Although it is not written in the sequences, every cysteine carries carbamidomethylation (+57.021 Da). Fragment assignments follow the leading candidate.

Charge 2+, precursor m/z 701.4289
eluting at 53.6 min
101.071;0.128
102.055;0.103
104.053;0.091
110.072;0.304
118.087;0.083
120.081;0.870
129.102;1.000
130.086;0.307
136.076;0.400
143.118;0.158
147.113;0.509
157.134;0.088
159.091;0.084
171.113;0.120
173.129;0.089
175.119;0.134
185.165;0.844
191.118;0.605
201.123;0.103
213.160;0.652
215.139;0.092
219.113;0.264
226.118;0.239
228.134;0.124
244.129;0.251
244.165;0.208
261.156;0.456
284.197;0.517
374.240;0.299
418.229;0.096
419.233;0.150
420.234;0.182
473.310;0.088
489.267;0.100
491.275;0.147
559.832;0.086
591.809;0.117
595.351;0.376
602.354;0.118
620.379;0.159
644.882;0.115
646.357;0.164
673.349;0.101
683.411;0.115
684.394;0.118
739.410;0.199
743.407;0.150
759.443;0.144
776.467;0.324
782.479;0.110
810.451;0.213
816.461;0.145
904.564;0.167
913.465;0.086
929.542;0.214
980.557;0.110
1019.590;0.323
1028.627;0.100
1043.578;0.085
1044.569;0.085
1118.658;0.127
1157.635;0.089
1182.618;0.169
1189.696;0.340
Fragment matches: y1 at 147.11 | y2 at 261.16 | y3 at 374.24 | y4 at 473.31 | y5 at 620.38 | y7 at 776.47 | y8 at 904.56 | y9 at 1019.59 | y10 at 1118.66 | y10(2+) at 559.83 | y11 at 1189.70 | y11(2+) at 595.35 | y12(2+) at 644.88 | b2 at 213.16 | b3 at 284.20 | b7 at 683.41 | b8 at 782.48 | b9 at 929.54 | b10 at 1028.63 | y1-H2O at 129.10 | y1-NH3 at 130.09 | y2-NH3 at 244.13 | y7-NH3 at 759.44 | a2 at 185.17 | internal VA-CO at 143.12 | internal VA at 171.11 | internal LN at 228.13 | imm(F) at 120.08
Putative IDs:
#1 LVAVDKGVFVLNK | 0.99
Elemental formula: C66H112N16O17 | Matched intensity: 61% | Bond coverage: 12 of 12 | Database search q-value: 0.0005 | Cleavage: one end was not made by the enzyme | Order taken from the database: none

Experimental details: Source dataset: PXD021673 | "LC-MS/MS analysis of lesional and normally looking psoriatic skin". Sampled organism(s): Homo sapiens. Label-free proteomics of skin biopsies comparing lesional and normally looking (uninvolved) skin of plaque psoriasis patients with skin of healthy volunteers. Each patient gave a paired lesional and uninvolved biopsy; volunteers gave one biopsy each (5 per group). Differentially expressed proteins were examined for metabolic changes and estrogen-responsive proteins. Conditions of this sample: material: healthy skin; clinical group: healthy volunteer. Proteolysis was carried out with trypsin. Mass spectrometer: Q Exactive. Fragmentation method: HCD.